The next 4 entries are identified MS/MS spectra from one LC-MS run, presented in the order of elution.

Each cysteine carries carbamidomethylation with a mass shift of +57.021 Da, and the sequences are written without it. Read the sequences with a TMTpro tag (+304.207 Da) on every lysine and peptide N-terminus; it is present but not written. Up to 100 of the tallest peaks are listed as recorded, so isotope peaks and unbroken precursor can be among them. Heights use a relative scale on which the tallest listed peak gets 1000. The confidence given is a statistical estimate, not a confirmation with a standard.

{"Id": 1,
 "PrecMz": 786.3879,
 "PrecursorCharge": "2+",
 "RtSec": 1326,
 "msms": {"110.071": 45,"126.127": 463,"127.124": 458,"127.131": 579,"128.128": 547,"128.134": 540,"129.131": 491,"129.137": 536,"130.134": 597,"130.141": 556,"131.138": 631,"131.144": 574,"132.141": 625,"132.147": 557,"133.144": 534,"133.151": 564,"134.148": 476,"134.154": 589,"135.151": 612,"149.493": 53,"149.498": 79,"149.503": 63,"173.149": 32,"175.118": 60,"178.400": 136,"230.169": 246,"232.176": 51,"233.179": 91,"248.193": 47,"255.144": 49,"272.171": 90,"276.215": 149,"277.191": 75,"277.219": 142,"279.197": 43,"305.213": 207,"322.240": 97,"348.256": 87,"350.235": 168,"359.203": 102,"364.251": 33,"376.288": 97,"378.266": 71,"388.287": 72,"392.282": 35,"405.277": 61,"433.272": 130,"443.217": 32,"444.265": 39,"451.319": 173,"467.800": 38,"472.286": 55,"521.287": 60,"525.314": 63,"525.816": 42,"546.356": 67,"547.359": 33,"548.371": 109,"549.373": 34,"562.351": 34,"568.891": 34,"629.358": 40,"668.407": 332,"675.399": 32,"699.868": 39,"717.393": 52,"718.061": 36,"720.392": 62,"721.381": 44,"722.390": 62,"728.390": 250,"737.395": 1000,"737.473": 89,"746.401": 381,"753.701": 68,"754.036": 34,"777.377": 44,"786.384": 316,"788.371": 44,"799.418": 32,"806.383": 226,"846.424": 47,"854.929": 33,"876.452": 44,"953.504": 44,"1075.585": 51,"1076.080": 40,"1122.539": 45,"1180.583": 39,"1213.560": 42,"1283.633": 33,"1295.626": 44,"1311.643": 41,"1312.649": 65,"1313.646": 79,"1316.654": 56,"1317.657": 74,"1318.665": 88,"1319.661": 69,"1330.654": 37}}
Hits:
- TDESS[Phospho]PVLSPR (0.85)
- TDES[Phospho]SPVLSPR (0.15)
The peaks do not settle the modification site.
Molecular formula: C57[13C]7H108N15[15N]2O26P; Matched intensity: 72%
Explained peaks for the leading candidate: 737.395 is prec-H3PO4^2+, 131.138 is reporter, 132.141 is reporter, 135.151 is reporter, 130.134 is reporter, 134.154 is reporter, 127.131 is reporter, 131.144 is reporter, 133.151 is reporter, 132.147 is reporter, 130.141 is reporter, 128.128 is reporter, 128.134 is reporter, 129.137 is reporter, 133.144 is reporter, 129.131 is reporter, 134.148 is reporter, 126.127 is reporter, 127.124 is reporter, 668.407 is y6, 786.384 is prec^2+, 806.383 is b5-H3PO4, 305.213 is tag ion, 359.203 is y3, 272.171 is y2, 378.266 is a1, 521.287 is b2, 175.118 is y1, 472.286 is y4, 255.144 is y2-NH3, 953.504 is y9-H3PO4, 777.377 is prec-H2O^2+, 1213.560 is b8

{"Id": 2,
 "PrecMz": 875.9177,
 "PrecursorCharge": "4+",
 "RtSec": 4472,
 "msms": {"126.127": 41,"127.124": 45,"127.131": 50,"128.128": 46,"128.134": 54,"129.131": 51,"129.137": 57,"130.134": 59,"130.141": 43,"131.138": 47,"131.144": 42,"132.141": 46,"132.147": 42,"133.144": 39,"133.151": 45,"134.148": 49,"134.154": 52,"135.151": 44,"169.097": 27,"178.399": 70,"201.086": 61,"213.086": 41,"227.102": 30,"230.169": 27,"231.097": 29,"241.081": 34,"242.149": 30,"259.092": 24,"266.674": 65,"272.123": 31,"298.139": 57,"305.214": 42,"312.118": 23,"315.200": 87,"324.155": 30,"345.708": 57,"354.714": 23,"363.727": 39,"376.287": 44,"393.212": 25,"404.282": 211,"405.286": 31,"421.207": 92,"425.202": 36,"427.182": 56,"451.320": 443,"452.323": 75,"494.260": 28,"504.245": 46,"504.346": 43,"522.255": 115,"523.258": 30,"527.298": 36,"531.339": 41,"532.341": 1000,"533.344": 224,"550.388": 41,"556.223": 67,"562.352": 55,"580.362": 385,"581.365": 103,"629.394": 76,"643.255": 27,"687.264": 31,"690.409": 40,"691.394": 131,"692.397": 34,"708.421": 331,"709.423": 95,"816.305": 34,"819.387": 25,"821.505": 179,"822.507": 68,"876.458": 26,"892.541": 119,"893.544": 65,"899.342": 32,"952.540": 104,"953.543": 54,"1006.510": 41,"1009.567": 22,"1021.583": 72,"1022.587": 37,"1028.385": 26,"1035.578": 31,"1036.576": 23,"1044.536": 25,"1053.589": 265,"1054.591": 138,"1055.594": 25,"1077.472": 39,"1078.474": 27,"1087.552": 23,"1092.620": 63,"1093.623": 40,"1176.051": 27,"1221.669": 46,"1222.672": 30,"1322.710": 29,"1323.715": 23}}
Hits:
- VQPPPETPAEEEMET[Phospho]ETEAEALQEK (0.90)
- VQPPPETPAEEEMETET[Phospho]EAEALQEK (0.10)
The peaks do not settle the modification site.
Molecular formula: C134[13C]14H237N30[15N]4O58PS; Matched intensity: 88%
Explained peaks for the leading candidate: 532.341 is b2, 451.320 is y1, 580.362 is y2, 708.421 is y3, 1053.589 is b7, 533.344 is b2 M+1, 404.282 is b1, 821.505 is y4, 1054.591 is b7 M+1, 691.394 is y3-NH3, 892.541 is y5, 522.255 is int PPPET, 952.540 is b6, 581.365 is y2 M+1, 709.423 is y3 M+1, 421.207 is int PPPE, 629.394 is b3, 452.323 is y1 M+1, 1021.583 is y6, 822.507 is y4 M+1, 556.223 is int PAEEE, 893.544 is y5 M+1, 1092.620 is y7, 201.086 is int AE, 130.134 is reporter, 298.139 is int PAE, 345.708 is y3-H2O^2+, 129.137 is reporter, 427.182 is int PAEE, 562.352 is y2-H2O, 128.134 is reporter, 953.543 is b6 M+1, 134.154 is reporter, 129.131 is reporter, 127.131 is reporter, 134.148 is reporter, 131.138 is reporter, 128.128 is reporter, 132.141 is reporter, 1221.669 is b9, 133.151 is reporter, 127.124 is reporter, 376.287 is a1, 135.151 is reporter, 504.346 is a2, 130.141 is reporter, 131.144 is reporter, 305.214 is tag ion, 132.147 is reporter, 213.086 is int ET-H2O, 126.127 is reporter, 1093.623 is y7 M+1, 690.409 is y3-H2O, 133.144 is reporter, 1022.587 is y6 M+1, 425.202 is int PPET, 241.081 is int EE-H2O, 692.397 is y3-NH3 M+1, 405.286 is b1 M+1, 272.123 is int AEA, 687.264 is int PAEEEM, 1035.578 is b7-H2O, 1222.672 is b9 M+1, 227.102 is int PE, 324.155 is int PPE, 242.149 is int LQ, 523.258 is int PPPET M+1, 231.097 is int ET, 1322.710 is y9, 169.097 is int PA, 1055.594 is b7 M+2, 259.092 is int EE, 1323.715 is y9 M+1, 1036.576 is b7-H2O M+1, 354.714 is y3^2+

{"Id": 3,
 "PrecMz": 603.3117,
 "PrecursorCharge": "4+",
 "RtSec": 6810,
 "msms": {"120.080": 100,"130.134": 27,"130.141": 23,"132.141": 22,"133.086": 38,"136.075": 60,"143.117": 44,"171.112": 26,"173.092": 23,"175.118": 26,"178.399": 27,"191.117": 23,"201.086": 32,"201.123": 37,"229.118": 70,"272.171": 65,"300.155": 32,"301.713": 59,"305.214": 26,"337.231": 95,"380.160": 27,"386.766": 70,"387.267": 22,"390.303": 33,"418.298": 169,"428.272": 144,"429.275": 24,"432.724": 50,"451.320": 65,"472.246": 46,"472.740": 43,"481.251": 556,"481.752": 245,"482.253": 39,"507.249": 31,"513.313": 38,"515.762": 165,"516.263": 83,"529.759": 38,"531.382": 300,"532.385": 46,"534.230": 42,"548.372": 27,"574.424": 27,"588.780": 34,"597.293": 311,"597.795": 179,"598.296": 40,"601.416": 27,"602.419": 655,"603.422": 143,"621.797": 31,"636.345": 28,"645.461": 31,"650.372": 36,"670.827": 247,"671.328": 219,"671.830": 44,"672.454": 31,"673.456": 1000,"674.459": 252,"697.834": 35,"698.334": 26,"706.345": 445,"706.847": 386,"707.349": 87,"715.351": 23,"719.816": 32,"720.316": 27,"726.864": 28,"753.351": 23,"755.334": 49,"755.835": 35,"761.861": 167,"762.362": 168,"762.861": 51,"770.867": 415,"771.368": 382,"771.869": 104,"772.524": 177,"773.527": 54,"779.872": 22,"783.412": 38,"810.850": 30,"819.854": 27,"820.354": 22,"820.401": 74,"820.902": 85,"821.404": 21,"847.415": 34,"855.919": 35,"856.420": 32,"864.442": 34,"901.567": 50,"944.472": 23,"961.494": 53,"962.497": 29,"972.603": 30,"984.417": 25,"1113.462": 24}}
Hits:
- LLAAVEAFYS[Phospho]PPSHDRPR (0.99)
Molecular formula: C100[13C]7H166N27[15N]2O32P; Matched intensity: 78%
Explained peaks: 673.456 is b4, 481.251 is y8^2+, 706.345 is y12-H3PO4^2+, 770.867 is y13-H3PO4^2+, 706.847 is y12-H3PO4^2+ M+1, 771.368 is y13-H3PO4^2+ M+1, 597.293 is y10-H3PO4^2+, 531.382 is b2, 674.459 is b4 M+1, 670.827 is y11-H3PO4^2+, 481.752 is y8^2+ M+1, 671.328 is y11-H3PO4^2+ M+1, 597.795 is y10-H3PO4^2+ M+1, 772.524 is b5, 418.298 is b1, 515.762 is y9-H3PO4^2+, 428.272 is y3, 771.869 is y13-H3PO4^2+ M+2, 120.080 is imm. F, 707.349 is y12-H3PO4^2+ M+2, 820.902 is y14-H3PO4^2+ M+1, 516.263 is y9-H3PO4^2+ M+1, 820.401 is y14-H3PO4^2+, 229.118 is int VE, 272.171 is y2, 136.075 is imm. Y, 773.527 is b5 M+1, 961.494 is y8, 901.567 is b6, 432.724 is y7^2+, 755.334 is y12^2+, 472.246 is y8-H2O^2+, 532.385 is b2 M+1, 671.830 is y11-H3PO4^2+ M+2, 143.117 is int AV-CO, 472.740 is y8-NH3^2+, 534.230 is int PPSHD, 598.296 is y10-H3PO4^2+ M+2, 482.253 is y8^2+ M+2, 201.123 is int VE-CO, 855.919 is y15-H3PO4^2+, 755.835 is y12^2+ M+1, 864.442 is y7, 847.415 is y7-NH3, 390.303 is a1, 719.816 is y11^2+, 856.420 is y15-H3PO4^2+ M+1, 300.155 is int AVE, 201.086 is int EA, 645.461 is a4, 972.603 is b7, 810.850 is y13-H2O^2+, 962.497 is y8 M+1, 720.316 is y11^2+ M+1, 819.854 is y13^2+, 574.424 is a3, 130.134 is reporter, 305.214 is tag ion, 175.118 is y1, 171.112 is int AV, 429.275 is y3 M+1, 944.472 is y8-NH3, 130.141 is reporter, 173.092 is int EA-CO, 132.141 is reporter, 820.354 is y13^2+ M+1, 821.404 is y14-H3PO4^2+ M+2

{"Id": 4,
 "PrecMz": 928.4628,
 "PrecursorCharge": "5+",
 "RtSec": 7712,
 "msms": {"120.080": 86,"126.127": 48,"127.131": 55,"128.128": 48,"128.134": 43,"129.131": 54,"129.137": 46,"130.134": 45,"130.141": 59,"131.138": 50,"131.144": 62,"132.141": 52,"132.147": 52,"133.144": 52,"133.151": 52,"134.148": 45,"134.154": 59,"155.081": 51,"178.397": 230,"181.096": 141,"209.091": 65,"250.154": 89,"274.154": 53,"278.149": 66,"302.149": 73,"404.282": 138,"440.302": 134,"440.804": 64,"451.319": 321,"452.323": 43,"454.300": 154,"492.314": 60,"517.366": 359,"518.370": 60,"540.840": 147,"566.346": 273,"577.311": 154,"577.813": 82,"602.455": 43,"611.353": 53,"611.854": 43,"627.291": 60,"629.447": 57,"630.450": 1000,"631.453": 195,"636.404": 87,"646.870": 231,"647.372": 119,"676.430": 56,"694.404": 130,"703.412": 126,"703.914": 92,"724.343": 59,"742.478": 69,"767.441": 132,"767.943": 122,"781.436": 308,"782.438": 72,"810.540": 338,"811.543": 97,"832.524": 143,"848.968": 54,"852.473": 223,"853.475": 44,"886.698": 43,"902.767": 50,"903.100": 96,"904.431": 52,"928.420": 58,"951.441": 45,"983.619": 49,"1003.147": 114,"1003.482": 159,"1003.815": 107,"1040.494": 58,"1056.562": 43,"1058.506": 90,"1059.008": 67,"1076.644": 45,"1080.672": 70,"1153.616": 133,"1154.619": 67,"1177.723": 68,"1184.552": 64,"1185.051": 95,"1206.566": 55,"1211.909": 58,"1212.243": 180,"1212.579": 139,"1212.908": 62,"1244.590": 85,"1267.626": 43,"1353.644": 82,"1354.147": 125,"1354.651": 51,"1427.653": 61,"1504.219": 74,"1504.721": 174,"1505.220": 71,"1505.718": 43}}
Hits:
- VLLPT[Phospho]PPCGALQPGFPLQHDGERDPFTCPGFASQDK (0.99)
Molecular formula: C192[13C]14H316N49[15N]4O62PS2; Matched intensity: 68%
Explained peaks: 630.450 is b3, 517.366 is b2, 810.540 is b5-H3PO4, 451.319 is y1, 781.436 is y4, 566.346 is y2, 852.473 is y5, 631.453 is b3 M+1, 1212.243 is y30^3+ M+1, 1504.721 is y24^2+ M+1, 1003.482 is y24^3+ M+1, 577.311 is y8^2+, 1212.579 is y30^3+ M+2, 404.282 is b1, 1153.616 is y8, 694.404 is y3, 1354.147 is y21^2+ M+1, 1003.147 is y24^3+, 1003.815 is y24^3+ M+2, 811.543 is b5-H3PO4 M+1, 903.100 is y21^3+ M+1, 1185.051 is y18^2+ M+1, 1058.506 is y16^2+, 120.080 is imm. F, 577.813 is y8^2+ M+1, 1353.644 is y21^2+, 1504.219 is y24^2+, 302.149 is int PGF, 782.438 is y4 M+1, 1505.220 is y24^2+ M+2, 1059.008 is y16^2+ M+1, 1154.619 is y8 M+1, 1184.552 is y18^2+, 1212.908 is y30^3+ M+3, 131.144 is reporter, 518.370 is b2 M+1, 627.291 is int PCGALQ, 130.141 is reporter, 134.154 is reporter, 1211.909 is y30^3+, 127.131 is reporter, 129.131 is reporter, 132.147 is reporter, 133.151 is reporter, 133.144 is reporter, 132.141 is reporter, 155.081 is int PG, 1354.651 is y21^2+ M+2, 131.138 is reporter, 902.767 is y21^3+, 126.127 is reporter, 128.128 is reporter, 129.137 is reporter, 130.134 is reporter, 134.148 is reporter, 853.475 is y5 M+1, 452.323 is y1 M+1, 128.134 is reporter, 1505.718 is y24^2+ M+3, 1056.562 is y7, 602.455 is a3

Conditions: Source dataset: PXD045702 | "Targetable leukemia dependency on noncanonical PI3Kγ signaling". Species sampled: Homo sapiens. Conditions of this sample: extract: phosphopeptide enrichment (Fe-NTA). Protein digestion was performed with trypsin. The fragmentation method was HCD, and the measurements were made on Orbitrap Fusion Lumos.